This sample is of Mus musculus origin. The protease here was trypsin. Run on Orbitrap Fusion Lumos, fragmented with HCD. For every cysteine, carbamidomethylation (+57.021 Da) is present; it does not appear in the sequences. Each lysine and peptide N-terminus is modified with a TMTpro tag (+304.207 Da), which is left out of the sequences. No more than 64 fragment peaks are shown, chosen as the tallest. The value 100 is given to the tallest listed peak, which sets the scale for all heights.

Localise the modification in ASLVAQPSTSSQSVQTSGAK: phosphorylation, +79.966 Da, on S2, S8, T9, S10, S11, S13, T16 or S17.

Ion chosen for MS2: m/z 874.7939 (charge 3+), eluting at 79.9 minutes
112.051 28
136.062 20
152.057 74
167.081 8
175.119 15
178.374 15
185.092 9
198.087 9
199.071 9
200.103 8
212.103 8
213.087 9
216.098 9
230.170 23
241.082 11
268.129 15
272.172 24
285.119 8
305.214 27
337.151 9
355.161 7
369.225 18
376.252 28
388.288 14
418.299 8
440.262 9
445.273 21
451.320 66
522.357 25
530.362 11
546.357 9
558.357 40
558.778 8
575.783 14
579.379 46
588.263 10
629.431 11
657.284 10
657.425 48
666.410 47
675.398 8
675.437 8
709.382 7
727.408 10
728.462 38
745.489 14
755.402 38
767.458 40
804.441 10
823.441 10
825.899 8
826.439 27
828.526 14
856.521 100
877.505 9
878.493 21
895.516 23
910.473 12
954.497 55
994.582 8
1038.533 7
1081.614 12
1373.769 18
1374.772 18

The modification must be on S2, not on S8, to fit b4 at 755.402, b5 at 826.439 and b6 at 954.497. On the basis of b4 at 755.402, b5 at 826.439 and b6 at 954.497, the site that fits is S2, not T9. Agreement with b4 at 755.402, b5 at 826.439 and b6 at 954.497 is found for S2 but not for S10. The modification lies on S2, hence AS(ph)LVAQPSTSSQSVQTSGAK.

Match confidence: confident, 99%
Assignments:
- int PS-H2O, 167.081
- int PS, 185.092
- int SQ-H2O, 198.087
- int AQ, 200.103
- int SQ, 216.098
- whole tag, 305.214
- b1, 376.252
- b2-H3PO4, 445.273
- y1, 451.320
- y2, 522.357
- b3-H3PO4, 558.357
- y3, 579.379
- int PSTSSQ, 588.263
- b4-H3PO4, 657.425
- y4, 666.410
- a4, 727.408
- b5-H3PO4, 728.462
- b4, 755.402
- y5, 767.458
- b5, 826.439
- b6-H3PO4, 856.521
- y6-H2O, 877.505
- y6-NH3, 878.493
- y6, 895.516
- b6, 954.497
- y7, 994.582
- y8, 1081.614